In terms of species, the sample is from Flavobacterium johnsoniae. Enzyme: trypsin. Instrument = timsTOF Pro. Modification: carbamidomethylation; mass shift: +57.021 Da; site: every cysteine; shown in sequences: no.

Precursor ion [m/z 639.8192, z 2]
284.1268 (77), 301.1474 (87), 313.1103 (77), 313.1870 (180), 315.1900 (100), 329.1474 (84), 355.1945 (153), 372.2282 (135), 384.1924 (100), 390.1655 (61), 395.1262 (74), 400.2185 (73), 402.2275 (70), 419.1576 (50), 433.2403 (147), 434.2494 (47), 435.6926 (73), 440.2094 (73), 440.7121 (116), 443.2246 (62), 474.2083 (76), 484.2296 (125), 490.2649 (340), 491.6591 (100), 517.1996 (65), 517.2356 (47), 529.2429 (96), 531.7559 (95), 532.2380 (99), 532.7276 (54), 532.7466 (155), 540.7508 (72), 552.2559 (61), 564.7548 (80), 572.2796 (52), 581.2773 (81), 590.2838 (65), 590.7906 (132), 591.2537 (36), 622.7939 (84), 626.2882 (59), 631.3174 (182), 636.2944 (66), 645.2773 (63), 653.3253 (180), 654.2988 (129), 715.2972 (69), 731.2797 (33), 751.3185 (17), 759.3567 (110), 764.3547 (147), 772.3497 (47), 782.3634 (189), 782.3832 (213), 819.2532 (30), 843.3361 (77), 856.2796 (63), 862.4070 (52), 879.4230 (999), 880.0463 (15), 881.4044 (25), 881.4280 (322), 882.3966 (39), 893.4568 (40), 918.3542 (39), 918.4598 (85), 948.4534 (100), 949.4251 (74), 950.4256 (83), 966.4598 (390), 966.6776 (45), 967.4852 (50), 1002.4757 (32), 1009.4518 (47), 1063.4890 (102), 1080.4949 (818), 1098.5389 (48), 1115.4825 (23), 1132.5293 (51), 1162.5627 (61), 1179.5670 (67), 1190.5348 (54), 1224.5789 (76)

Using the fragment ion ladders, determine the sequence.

The precursor at m/z 639.8192 with charge 2+ has a neutral mass of 1277.624 Da.

y ladder from the C-terminus, baseline water + proton = 19.018:
y ion 433.2403: +414.2225 = a gap (residues unknown)
y ion 490.2649: +57.0246 = G
y ion 653.3253: +163.0604 = Y
y ion 782.3634: +129.0381 = E
y ion 879.4230: +97.0596 = P
y ion 966.4598: +87.0368 = S
y ion 1080.4949: +114.0351 = N
y ion 1179.5670: +99.0721 = V
Last y -> MH+ (whole peptide): 99.06 = V

b ladder, read from the N-terminal end, beginning with a proton (1.007):
b ion 313.1870: +312.1797 = a gap (residues unknown)
b ion 400.2185: +87.0315 = S
b ion 1132.5293: +732.3108 = a gap (residues unknown)
Last b ion to MH+ minus water: 128.09 = K

Joining the ladders at b 1132.5293 and y 433.2403: 286.13 = a gap (residues unknown)

These steps get as far as VVNSPEYG[286.13]K, leaving the gaps open.

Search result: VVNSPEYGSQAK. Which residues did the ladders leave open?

286.13 Da is SQA, whose residues add up to 286.128.
The whole peptide comes to 1277.625 Da, against 1277.624 measured.

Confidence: almost certain, 99%
Assignments:
b3: 313.1870
internal-PEY: 390.1655
b4: 400.2185
y4: 433.2403
y8^2+: 440.2094
y5: 490.2649
y10-H2O^2+: 531.7559
y10-NH3^2+: 532.2380
y10^2+: 540.7508
y11-H2O^2+: 581.2773
y11^2+: 590.2838
precursor-NH3^2+: 631.3174
y6-NH3: 636.2944
y6: 653.3253
y7-H2O: 764.3547
b7-NH3: 772.3497
y7: 782.3634
y8-NH3: 862.4070
y8: 879.4230
y9-H2O: 948.4534
y9-NH3: 949.4251
y9-NH3 iso1: 950.4256
y9: 966.4598
y10: 1080.4949
b11-NH3: 1115.4825
b11: 1132.5293
y11: 1179.5670